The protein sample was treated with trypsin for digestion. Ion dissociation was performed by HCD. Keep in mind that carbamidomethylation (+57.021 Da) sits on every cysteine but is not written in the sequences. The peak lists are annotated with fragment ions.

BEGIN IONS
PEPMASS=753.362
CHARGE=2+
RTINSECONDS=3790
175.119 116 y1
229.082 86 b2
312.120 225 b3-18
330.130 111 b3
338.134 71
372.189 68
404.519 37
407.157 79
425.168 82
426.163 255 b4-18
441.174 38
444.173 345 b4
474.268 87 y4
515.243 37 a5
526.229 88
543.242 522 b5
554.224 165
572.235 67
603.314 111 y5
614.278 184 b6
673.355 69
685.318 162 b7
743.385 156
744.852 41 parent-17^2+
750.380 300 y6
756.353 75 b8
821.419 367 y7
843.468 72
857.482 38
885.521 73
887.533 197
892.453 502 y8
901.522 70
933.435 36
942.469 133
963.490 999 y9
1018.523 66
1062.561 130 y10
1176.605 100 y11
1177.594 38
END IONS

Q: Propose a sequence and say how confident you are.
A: (+42.01)-DATNVAAAFEEAVR (very high)

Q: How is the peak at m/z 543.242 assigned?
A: m/z 543.242 is due to b5, that is, the first 5 residues (DATNV), charge 1+.

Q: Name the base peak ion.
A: The signal at m/z 963.490 corresponds to y9, namely the last 9 residues (AAAFEEAVR), charge 1+.